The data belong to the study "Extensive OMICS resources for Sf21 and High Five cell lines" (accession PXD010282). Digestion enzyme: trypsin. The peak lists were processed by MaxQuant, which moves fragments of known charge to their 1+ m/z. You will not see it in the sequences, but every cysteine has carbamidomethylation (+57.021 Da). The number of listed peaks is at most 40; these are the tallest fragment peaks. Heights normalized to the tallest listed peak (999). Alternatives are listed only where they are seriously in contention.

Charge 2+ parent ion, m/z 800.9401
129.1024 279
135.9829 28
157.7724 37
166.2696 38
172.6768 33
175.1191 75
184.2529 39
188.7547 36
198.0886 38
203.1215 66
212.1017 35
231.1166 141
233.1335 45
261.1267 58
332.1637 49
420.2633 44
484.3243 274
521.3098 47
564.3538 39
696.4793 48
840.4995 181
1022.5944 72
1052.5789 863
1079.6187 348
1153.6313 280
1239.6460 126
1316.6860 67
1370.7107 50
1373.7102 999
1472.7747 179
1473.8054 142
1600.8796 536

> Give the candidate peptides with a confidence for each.
KVGYTPDYIYLLR - confident

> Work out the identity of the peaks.
- y1, 175.12
- y4, 564.35
- y6, 840.50
- y8, 1052.58
- y9, 1153.63
- y10, 1316.69
- y11, 1373.71
- y12, 1472.77
- parent, 1600.88

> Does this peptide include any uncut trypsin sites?
Yes; the enzyme missed 1, after K1.